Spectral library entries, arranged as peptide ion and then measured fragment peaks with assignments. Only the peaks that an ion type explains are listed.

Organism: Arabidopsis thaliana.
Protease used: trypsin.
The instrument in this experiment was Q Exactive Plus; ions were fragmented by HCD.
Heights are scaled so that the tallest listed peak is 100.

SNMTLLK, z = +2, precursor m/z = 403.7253
104.053	14	immonium M
129.102	64	y1-H2O
130.086	63	y1-NH3
147.113	100	y1
174.087	10	a2
185.056	28	b2-NH3
187.144	17	internal TL-CO
202.082	46	b2
215.085	21	internal MT-H2O
215.139	23	internal TL
233.095	12	internal MT
242.186	8	y2-H2O
260.197	63	y2
316.095	12	b3-NH3
328.168	35	internal MTL-H2O
346.179	12	internal MTL
373.280	23	y3
417.144	7	b4-NH3
474.328	26	y4
605.368	21	y5
702.384	11	y6-NH3
Probability correct: 99%

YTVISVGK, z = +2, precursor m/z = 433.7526
129.102	31	y1-H2O
130.086	9	y1-NH3
136.076	100	immonium Y
147.113	20	y1
186.124	7	y2-H2O
204.134	31	y2
237.123	21	a2
247.107	13	b2-H2O
265.118	8	b2
282.181	13	internal VIS-H2O
300.191	6	internal VIS
303.202	16	y3
390.235	25	y4
503.319	15	y5
602.386	12	y6
Probability correct: 99%

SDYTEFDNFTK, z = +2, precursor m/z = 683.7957
102.055	2	immonium E
120.081	11	immonium F
129.102	9	y1-H2O
130.087	4	y1-NH3
136.076	100	immonium Y
147.113	6	y1
175.072	8	a2
203.066	11	b2
203.102	3	internal TE-CO
213.087	3	internal TE-H2O
230.079	6	internal DN
230.150	3	y2-H2O
231.096	4	internal TE
237.123	6	internal YT-CO
247.107	6	internal YT-H2O
248.160	9	y2
249.124	3	internal FT
262.118	3	internal NF
265.118	4	internal YT
366.129	3	b3
377.146	7	internal FDN
395.229	7	y3
449.166	3	b4-H2O
509.272	9	y4
624.299	6	y5
771.367	11	y6
882.399	3	y7-H2O
900.409	9	y7
1001.456	9	y8
Probability correct: 99%

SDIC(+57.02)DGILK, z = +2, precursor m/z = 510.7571
129.102	72	y1-H2O
130.086	45	y1-NH3
133.043	23	immonium C(cam)
147.113	68	y1
175.071	52	a2
203.066	50	b2
260.197	64	y2
286.139	29	internal DGI
333.086	100	internal C(+57.02)DG
430.302	43	y4
446.170	57	internal IC(+57.02)DG
545.328	34	y5
705.361	90	y6
818.444	24	y7
Probability correct: 99%

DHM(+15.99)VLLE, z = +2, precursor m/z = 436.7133
102.055	28	immonium E
110.072	12	immonium H
130.050	47	y1-H2O
148.060	100	y1
219.116	5	internal M(+15.99)V-CO
225.099	4	a2
247.111	6	internal M(+15.99)V
253.093	50	b2
261.144	22	y2
336.130	22	b3-CH4SO
360.195	7	internal M(+15.99)VL
382.118	12	b3-H2O
400.128	93	b3
471.202	13	a4
481.186	12	b4-H2O
499.197	99	b4
548.283	10	b5-CH4SO
584.286	7	a5
612.280	24	b5
Probability correct: 99%

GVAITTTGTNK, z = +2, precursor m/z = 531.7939
129.102	100	a2
130.086	6	y1-NH3
147.112	7	y1
157.097	63	b2
157.133	34	internal AI-CO
185.128	10	internal AI
188.103	12	internal TN-CO
198.087	9	internal TN-H2O
215.138	4	internal IT
216.098	9	internal TN
228.134	47	b3
261.155	13	y2
362.204	7	y3
419.224	13	y4
520.271	17	y5
621.320	18	y6
704.351	5	y7-H2O
722.365	38	y7
906.487	12	y9
Probability correct: 99%